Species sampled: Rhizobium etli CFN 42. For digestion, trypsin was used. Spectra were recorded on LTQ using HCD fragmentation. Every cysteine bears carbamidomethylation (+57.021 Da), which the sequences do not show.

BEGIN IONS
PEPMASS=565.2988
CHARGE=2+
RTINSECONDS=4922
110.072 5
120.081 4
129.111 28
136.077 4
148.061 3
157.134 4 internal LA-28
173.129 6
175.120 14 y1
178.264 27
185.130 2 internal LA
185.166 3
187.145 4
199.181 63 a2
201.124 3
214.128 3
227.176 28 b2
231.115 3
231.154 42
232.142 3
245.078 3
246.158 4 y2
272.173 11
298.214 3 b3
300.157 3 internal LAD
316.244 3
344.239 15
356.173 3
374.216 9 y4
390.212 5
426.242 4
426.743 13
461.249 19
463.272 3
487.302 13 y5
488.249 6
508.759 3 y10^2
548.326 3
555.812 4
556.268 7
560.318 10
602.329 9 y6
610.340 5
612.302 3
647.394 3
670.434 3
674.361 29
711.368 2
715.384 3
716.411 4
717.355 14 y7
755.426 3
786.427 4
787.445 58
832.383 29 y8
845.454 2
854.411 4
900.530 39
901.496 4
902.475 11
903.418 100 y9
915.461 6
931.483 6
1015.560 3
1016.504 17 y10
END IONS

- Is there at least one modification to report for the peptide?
  None to report.

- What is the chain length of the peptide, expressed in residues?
  It contains 11 residues.

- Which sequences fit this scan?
  1. LLADDDLGAAR | 99%